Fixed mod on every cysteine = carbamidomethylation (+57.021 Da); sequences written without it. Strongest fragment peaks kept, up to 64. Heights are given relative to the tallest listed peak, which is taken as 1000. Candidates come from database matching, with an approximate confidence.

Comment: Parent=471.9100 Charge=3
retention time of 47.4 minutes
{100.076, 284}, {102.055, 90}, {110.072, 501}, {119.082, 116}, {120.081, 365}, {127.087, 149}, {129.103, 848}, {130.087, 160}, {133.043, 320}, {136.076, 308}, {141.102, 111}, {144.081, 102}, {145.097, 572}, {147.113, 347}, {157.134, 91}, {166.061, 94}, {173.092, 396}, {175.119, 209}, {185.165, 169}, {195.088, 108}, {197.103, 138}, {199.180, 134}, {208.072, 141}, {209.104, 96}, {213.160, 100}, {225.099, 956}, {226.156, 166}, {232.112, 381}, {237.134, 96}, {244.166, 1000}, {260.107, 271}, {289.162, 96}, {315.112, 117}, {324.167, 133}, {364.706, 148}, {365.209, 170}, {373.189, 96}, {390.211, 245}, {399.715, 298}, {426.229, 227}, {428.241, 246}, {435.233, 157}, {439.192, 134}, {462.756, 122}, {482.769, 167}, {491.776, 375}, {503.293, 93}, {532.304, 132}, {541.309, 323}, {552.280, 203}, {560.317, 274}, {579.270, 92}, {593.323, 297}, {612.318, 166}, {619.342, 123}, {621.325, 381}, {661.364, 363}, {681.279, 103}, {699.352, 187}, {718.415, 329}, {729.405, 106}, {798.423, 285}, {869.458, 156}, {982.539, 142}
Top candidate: ATCVLAHTGITGGR, probability 90%
Molecular formula: C58H100N20O19S
Calculated mass: 1412.7194 Da
Intensity explained: 40%
Fragment matches:
| m/z | ion |
|---|---|
| 145.10 | a2 |
| 110.07 | H immonium |
| 173.09 | b2 |
| 621.33 | y12^2 |
| 491.78 | y10^2 |
| 661.36 | y7 |
| 541.31 | y11^2 |
| 133.04 | C(cam) immonium |
| 399.72 | y8^2 |
| 798.42 | y8 |
| 560.32 | y6 |
| 390.21 | y4 |
| 426.23 | y9-H2O^2 |
| 175.12 | y1 |
| 482.77 | y10-H2O^2 |
| 612.32 | y12-H2O^2 |
| 435.23 | y9^2 |
| 869.46 | y9 |
| 982.54 | y10 |
| 532.30 | y11-H2O^2 |
| 315.11 | b3-H2O |
| 373.19 | internal-CVL |
| 289.16 | y3 |
| 503.29 | y5 |

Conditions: The sample comes from Homo sapiens. Experimental condition: material: cord blood-derived erythroid cells; fraction: SCX fraction 4; method: Q Exactive, label-free. Cleaved with trypsin. Fragmentation by HCD.